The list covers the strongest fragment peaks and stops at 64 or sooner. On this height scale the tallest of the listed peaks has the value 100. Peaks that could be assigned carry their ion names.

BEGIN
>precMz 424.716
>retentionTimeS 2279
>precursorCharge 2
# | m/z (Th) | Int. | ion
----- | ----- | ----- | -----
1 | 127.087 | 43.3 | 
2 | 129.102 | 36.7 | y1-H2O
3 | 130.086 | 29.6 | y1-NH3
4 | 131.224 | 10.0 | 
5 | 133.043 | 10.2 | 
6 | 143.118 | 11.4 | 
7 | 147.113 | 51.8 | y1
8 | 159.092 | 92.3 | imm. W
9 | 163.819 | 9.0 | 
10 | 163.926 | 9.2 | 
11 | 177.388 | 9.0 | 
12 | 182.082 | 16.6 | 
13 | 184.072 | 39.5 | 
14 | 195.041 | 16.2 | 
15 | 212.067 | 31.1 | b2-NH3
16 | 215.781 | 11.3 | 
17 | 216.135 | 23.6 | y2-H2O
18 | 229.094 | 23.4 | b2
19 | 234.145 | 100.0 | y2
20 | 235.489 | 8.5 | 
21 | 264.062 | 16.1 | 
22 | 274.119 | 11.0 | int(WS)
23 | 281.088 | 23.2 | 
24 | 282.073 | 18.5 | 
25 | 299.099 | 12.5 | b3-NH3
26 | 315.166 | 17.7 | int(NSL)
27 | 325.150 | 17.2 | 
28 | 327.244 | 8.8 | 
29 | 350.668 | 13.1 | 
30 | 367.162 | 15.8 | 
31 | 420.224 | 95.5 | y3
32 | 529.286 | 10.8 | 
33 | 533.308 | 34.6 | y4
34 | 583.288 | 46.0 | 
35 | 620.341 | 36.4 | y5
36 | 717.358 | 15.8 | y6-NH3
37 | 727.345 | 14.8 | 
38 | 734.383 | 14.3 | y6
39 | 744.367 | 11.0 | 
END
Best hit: NNSLWSK
P(correct): 99%
PTMs: none
Chemical formula: C37H57N11O12
Calculated monoisotopic mass: 847.4188 Da
Explained intensity: 62%
Bonds covered: 6 of 6
Stretches of unproven order: none

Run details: Peptides were produced with trypsin as the protease. The measurements used Orbitrap Exploris 480 as the mass spectrometer and HCD for fragmentation.